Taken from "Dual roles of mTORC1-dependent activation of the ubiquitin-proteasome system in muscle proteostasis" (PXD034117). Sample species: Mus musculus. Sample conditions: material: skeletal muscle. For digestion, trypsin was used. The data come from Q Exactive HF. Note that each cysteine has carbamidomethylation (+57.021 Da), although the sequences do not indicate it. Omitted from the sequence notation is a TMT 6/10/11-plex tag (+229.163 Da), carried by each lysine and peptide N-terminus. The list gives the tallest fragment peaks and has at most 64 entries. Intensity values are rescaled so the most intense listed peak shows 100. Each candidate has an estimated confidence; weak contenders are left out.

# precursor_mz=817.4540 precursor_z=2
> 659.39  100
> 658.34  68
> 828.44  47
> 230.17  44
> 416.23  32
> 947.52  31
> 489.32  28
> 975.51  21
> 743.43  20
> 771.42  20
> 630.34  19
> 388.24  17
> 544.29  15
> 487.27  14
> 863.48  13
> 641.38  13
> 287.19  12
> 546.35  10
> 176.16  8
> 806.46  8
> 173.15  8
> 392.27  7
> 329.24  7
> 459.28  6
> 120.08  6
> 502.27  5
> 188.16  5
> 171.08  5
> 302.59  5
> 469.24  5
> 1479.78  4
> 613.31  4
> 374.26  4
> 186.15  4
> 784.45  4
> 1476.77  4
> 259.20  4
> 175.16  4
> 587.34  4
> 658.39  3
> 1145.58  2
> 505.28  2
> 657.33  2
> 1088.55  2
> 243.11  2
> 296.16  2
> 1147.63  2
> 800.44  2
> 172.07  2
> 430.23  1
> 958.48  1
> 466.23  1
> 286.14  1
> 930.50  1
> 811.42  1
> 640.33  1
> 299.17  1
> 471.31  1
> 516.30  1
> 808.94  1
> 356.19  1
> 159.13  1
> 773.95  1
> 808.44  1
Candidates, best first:
  GEAGNIGFP(ox)GP(ox)K	90%
Theoretical neutral mass: 1632.8877 Da; Error: +3.5 ppm; Share of listed intensity explained: 85%; Protein: Collagen alpha-2(I) chain (Col1a2, Q01149); Measured neutral mass: 1632.893 Da
Fragment annotation: Imm-F 120.08, int. P(ox)G 171.08, int. GN 172.07, whole tag 230.17, int. AGN 243.11, a(1) 259.20, b(1) 287.19, int. AGNI 356.19, a(2) 388.24, b(2) 416.23, a(3) 459.28, y(2)-H2O 471.31, b(3) 487.27, y(2) 489.32, a(4) 516.30, b(4) 544.29, y(3) 546.35, a(5) 630.34, b(5)-H2O 640.33, y(4)-H2O 641.38, b(5) 658.34, y(4) 659.39, a(6) 743.43, b(6) 771.42, y(5) 806.46, precursor-H2O^2+ 808.44, precursor-NH3^2+ 808.94, b(7)-NH3 811.42, b(7) 828.44, y(6) 863.48, a(8) 947.52, b(8)-NH3 958.48, b(8) 975.51, b(9) 1088.55, b(10) 1145.58, y(9) 1147.63